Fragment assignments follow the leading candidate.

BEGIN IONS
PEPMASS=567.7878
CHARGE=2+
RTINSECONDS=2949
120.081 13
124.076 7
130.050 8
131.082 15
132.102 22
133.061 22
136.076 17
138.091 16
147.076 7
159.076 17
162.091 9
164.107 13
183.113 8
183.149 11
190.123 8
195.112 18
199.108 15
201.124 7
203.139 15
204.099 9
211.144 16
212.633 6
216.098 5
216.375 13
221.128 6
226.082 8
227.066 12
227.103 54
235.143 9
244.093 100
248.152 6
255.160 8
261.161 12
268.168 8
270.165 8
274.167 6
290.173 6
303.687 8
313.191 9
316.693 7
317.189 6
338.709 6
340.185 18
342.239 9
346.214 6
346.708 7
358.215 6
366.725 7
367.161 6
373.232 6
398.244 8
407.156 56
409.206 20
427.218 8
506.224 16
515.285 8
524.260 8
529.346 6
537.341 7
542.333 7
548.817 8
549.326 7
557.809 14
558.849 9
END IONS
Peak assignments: 132.102: y1, 203.139: y2, 290.173: y3, 244.093: b2, 407.156: b3, 506.224: b4, 226.082: b2-H2O, 227.066: b2-NH3, 216.098: a2, 340.185: internal-PEI, 427.218: internal-PEIS, 136.076: imm(Y)
Proposed peptide: DQYVPEISAL (confidence 0.99)
Modified residues: none | Chemical formula: C51H79N11O18 | Theoretical neutral mass: 1133.5605 Da | Error: +0.5 ppm | Matched intensity: 34% | Bonds covered: 6 of 9 | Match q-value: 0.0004 | Source protein: Ribosomal protein S17e (AA0117_g1326, A0A177DY93) | Observed mass: 1133.561 Da | Specificity: one end was not made by the enzyme | Stretches of unproven order: D1-Q2, P5-I7

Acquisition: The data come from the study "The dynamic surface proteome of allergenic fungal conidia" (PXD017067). Live conidia washed in ammonium bicarbonate, shaved with trypsin for 5 min, filtered and dried; secreted proteins purified by C4 SPE and digested. Nano-RSLC C18 reversed-phase, Q Exactive Plus/HF, positive mode, Top10 DDA with HCD. The sample: organism: Alternaria alternata; material: resting conidia. The protein sample was treated with trypsin for digestion.